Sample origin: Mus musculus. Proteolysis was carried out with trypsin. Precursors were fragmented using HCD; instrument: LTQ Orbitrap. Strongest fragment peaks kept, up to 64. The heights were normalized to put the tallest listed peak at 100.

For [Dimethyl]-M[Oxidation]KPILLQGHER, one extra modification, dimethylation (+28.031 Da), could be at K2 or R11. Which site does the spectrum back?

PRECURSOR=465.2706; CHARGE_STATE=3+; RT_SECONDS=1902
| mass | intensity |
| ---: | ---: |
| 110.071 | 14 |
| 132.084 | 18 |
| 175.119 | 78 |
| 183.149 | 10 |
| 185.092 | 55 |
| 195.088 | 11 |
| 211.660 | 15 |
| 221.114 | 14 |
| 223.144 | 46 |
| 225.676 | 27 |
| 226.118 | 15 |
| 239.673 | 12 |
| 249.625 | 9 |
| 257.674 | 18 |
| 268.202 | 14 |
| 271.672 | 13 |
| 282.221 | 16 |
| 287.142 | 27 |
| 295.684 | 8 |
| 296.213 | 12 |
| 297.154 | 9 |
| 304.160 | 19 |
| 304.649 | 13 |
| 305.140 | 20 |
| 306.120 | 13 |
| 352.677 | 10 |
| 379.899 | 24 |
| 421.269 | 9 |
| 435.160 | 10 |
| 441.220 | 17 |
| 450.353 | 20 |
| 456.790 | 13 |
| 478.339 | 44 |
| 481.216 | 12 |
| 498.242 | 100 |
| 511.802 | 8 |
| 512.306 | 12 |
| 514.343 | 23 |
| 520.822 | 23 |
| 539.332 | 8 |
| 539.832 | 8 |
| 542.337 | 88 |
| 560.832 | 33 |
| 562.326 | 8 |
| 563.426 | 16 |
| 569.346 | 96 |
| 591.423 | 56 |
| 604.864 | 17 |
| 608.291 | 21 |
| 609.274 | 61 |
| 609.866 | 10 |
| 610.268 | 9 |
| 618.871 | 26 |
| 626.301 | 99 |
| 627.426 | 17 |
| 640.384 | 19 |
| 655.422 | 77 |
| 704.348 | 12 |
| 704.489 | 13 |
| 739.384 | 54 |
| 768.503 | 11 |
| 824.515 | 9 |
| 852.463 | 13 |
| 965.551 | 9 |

The modification is assigned to K2: [Dimethyl]-M[Oxidation]K[Dimethyl]PILLQGHER. Evidence: y4 at 498.242, b4 at 542.337 and y5 at 626.301. Fits K2. Does not fit R11.

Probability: 0.90
Fragment ions:
| m/z | ion |
|---|---|
| 175.119 | y1 |
| 304.160 | y2 |
| 441.220 | y3 |
| 221.114 | y3 2+ |
| 498.242 | y4 |
| 249.625 | y4 2+ |
| 626.301 | y5 |
| 739.384 | y6 |
| 852.463 | y7 |
| 965.551 | y8 |
| 609.866 | y10 2+ |
| 542.337 | b4 |
| 271.672 | b4 2+ |
| 655.422 | b5 |
| 768.503 | b6 |
| 481.216 | y4-NH3 |
| 608.291 | y5-H2O |
| 609.274 | y5-NH3 |
| 304.649 | y5-H2O 2+ |
| 305.140 | y5-NH3 2+ |
| 268.202 | b2-CH4SO |
| 478.339 | b4-CH4SO |
| 591.423 | b5-CH4SO |
| 514.343 | a4 |
| 627.426 | a5 |
| 195.088 | int GH |
| 110.071 | immonium H |